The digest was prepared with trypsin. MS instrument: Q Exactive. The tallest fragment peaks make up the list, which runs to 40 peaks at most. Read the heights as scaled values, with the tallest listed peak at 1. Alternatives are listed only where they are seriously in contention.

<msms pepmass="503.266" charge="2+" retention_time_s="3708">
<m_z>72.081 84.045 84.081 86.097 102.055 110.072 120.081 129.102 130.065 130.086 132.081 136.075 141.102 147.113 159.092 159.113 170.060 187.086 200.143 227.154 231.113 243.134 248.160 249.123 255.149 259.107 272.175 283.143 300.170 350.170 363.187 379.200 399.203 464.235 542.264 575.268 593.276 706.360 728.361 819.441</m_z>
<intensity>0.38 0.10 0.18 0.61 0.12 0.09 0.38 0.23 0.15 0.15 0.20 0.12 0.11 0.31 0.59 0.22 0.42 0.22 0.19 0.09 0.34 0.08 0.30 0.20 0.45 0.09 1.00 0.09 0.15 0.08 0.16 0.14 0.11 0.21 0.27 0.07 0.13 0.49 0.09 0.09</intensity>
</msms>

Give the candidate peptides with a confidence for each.
WILETSEK (0.99)

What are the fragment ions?
* 147.11 = y1
* 363.19 = y3
* 464.24 = y4
* 593.28 = y5
* 706.36 = y6
* 819.44 = y7
* 300.17 = b2
* 129.10 = y1-H2O
* 130.09 = y1-NH3
* 575.27 = y5-H2O
* 272.18 = a2
* 243.13 = internal-LE
* 84.05 = imm E-H2O
* 84.08 = imm K-NH3
* 86.10 = imm L/I
* 102.06 = imm E
* 159.09 = imm W

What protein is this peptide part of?
Cellular retinoic acid-binding protein 1 (A0A8C4E8R6), residues 9 to 16.

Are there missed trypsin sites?
No missed sites.